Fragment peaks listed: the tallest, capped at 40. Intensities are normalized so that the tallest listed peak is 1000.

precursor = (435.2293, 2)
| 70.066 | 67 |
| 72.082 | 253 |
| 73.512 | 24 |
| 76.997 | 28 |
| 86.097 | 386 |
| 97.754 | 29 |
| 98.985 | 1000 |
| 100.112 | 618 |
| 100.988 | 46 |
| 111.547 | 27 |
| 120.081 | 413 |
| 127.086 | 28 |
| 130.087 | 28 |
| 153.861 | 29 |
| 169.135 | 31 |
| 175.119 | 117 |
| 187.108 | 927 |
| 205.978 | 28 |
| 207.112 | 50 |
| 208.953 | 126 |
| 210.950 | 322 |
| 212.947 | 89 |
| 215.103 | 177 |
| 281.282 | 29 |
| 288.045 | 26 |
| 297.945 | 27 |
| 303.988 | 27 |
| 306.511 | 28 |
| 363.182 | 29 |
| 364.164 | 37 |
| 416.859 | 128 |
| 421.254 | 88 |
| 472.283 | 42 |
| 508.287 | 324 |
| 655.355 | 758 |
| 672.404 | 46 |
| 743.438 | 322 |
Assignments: 175.119 y(1) +R, 421.254 y(3) +FV, 508.287 y(4) +S, 655.355 y(5) +F, 215.103 b(2) +DV, 187.108 a(2), 72.082 immonium V, 120.081 immonium F
Proposed peptide: DVFSFVR 0.95
PTMs: none; Elemental formula: C41H60N10O11; Precursor mass error: -0.3 ppm; Precursor neutral mass: 868.444 Da; Residues the ladder does not order: D1-V2, F5-V6

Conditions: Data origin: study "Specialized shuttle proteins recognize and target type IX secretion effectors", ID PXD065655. Sample organism: Flavobacterium johnsoniae. Conditions of this sample: strain: CJ1827 (streptomycin-resistant derivative of ATCC 17061); material: cell lysate; medium: Casitone Yeast Extract (CYE); extract: anti-GFP co-immunoprecipitation after DSSO cross-linking. Enzymatic digestion was performed using trypsin. Run on Q Exactive Plus. Multiply charged fragments may be listed at their singly charged m/z, since the data were charge-deconvoluted.